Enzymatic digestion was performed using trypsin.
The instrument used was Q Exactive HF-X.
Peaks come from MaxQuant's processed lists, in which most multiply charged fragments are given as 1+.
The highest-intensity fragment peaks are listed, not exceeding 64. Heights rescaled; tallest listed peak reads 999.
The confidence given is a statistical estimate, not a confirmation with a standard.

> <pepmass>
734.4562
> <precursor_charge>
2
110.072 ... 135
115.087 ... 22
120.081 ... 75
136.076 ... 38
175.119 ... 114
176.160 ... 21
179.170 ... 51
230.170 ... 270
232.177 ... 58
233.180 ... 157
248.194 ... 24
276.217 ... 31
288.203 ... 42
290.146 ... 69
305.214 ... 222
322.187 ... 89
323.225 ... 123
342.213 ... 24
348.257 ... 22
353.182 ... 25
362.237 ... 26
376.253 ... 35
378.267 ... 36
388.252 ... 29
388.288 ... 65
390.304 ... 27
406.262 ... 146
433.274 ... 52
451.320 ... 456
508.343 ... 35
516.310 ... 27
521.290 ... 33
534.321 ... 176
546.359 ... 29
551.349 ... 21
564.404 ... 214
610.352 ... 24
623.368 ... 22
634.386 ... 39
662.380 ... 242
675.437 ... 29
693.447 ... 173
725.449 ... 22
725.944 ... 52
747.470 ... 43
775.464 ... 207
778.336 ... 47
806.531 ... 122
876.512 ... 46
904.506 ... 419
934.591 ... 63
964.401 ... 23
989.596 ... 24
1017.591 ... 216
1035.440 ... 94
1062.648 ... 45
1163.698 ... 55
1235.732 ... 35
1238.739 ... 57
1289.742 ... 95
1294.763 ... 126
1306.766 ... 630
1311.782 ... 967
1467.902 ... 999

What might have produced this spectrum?
#1 (+304.21)-TQQLEIK(+304.21) 0.99

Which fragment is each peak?
451.320 (y1), 564.404 (y2), 693.447 (y3), 806.531 (y4), 934.591 (y5), 1062.648 (y6), 406.262 (b1), 534.321 (b2), 662.380 (b3), 775.464 (b4), 904.506 (b5), 1017.591 (b6), 675.437 (y3-H2O), 516.310 (b2-H2O), 378.267 (a1), 634.386 (a3), 747.470 (a4), 876.512 (a5), 989.596 (a6), 725.449 (p-H2O(2+)), 725.944 (p-NH3(2+)), 1467.902 (p), 305.214 (whole tag)

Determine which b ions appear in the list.
b1, b2, b3, b4, b5 and b6.

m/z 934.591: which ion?
The signal at m/z 934.591 is annotated y5: the last 5 residues (QLEIK), charge 1+.